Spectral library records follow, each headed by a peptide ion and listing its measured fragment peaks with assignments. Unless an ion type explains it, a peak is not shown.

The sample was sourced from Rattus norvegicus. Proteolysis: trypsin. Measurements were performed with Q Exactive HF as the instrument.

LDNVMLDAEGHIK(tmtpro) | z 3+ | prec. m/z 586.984
110.071/35 (Imm-H) | 167.093/5 (int. GH-CO) | 186.124/28 (int. NV-CO) | 195.088/11 (int. GH) | 201.123/21 (a2) | 214.119/10 (int. NV) | 217.137/11 (int. ML-CO) | 229.118/41 (b2) |
230.077/20 (int. DN) | 245.132/4 (int. ML) | 305.214/11 (tag ion) | 329.146/13 (int. DNV) | 343.161/36 (b3) | 360.159/11 (int. MLD) | 414.235/11 (a4) | 442.230/5 (b4) |
451.320/100 (y1) | 564.404/73 (y2) | 701.463/39 (y3) | 758.485/51 (y4) | 869.518/8 (y5-H2O) | 887.527/21 (y5) | 958.564/30 (y6) | 1055.579/5 (y7-H2O) |
1073.592/41 (y7) | 1186.676/36 (y8) | 1317.716/48 (y9) | 1416.786/7 (y10) | 1530.827/4 (y11)
Estimated probability: 99%

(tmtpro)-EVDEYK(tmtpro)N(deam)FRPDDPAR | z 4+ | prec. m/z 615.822
120.081/4 (Imm-F) | 136.076/4 (Imm-Y) | 158.092/3 (y1-NH3) | 175.119/27 (y1) | 305.215/3 (tag ion) | 325.198/4 (y3-H2O) | 326.182/6 (y3-NH3) | 343.209/100 (y3) |
434.256/5 (b1) | 458.236/9 (y4) | 516.256/4 (int. N(deam)FRP) | 533.325/2 (b2) | 648.353/12 (b3) | 670.315/12 (y6) | 777.394/7 (b4) | 840.443/3 (int. DEYK(tmtpro)) |
956.466/3 (y8-NH3) | 973.485/31 (y8) | 1372.763/2 (b6) | 1487.789/28 (b7) | 1790.956/2 (b9) | 1812.920/6 (y12) | 2003.037/6 (b11) | 2118.064/46 (b12) |
2258.160/3 (a14) | 2286.134/9 (b14) | 2460.265/35 (prec)
Estimated probability: 99%

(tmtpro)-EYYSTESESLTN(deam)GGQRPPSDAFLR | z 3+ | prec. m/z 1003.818
136.076/2 (Imm-Y) | 175.119/7 (y1) | 271.177/1 (y2-NH3) | 305.214/1 (tag ion) | 434.258/5 (b1) | 506.309/19 (y4) | 597.320/4 (b2) | 805.421/1 (y7) |
847.416/2 (b4) | 885.449/1 (y8-NH3) | 902.473/14 (y8) | 948.461/2 (b5) | 1041.548/1 (y9-NH3) | 1059.496/1 (b6-H2O) | 1077.506/3 (b6) | 1164.540/2 (b7) |
1283.653/4 (y12-NH3) | 1293.583/2 (b8) | 1300.676/37 (y12) | 1380.613/1 (b9) | 1398.675/2 (y13-NH3) | 1499.726/2 (y14-NH3) | 1709.772/3 (b12) | 1716.867/5 (y16) |
1932.941/4 (y18) | 2107.973/3 (b16) | 2163.035/1 (y20) | 2250.065/4 (y21) | 2413.129/4 (y22) | 2504.140/10 (b20) | 2576.190/10 (y23) | 2722.239/2 (b22) |
3009.440/100 (prec)
Estimated probability: 99%

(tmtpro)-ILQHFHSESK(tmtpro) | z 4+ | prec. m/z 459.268
110.071/100 (Imm-H) | 120.081/9 (Imm-F) | 189.087/7 (int. SE-CO) | 217.082/4 (int. SE) | 225.098/5 (int. HS) | 257.140/12 (int. HF-CO) | 266.124/3 (int. QH) | 285.135/20 (int. HF) |
305.215/25 (tag ion) | 390.304/17 (a1) | 413.194/3 (int. QHF) | 418.299/70 (b1) | 451.320/42 (y1) | 531.383/32 (b2) | 538.352/51 (y2) | 631.446/4 (a3) |
643.334/3 (y8-H2O^2) | 649.385/6 (y3-H2O) | 659.442/38 (b3) | 667.395/11 (y3) | 736.417/5 (y4-H2O) | 754.427/23 (y4) | 768.505/7 (a4) | 779.474/4 (b4-NH3) |
796.500/30 (b4) | 873.475/8 (y5-H2O) | 891.485/21 (y5) | 915.573/4 (a5) | 943.569/18 (b5) | 1038.555/6 (y6) | 1052.633/26 (a6) | 1063.602/3 (b6-NH3) |
1080.628/16 (b6) | 1139.664/6 (a7) | 1149.648/7 (b7-H2O) | 1157.599/4 (y7-H2O) | 1167.659/6 (b7) | 1175.613/10 (y7) | 1278.689/3 (b8-H2O) | 1286.647/6 (y8-NH3) |
1416.757/3 (y9)
Estimated probability: 99%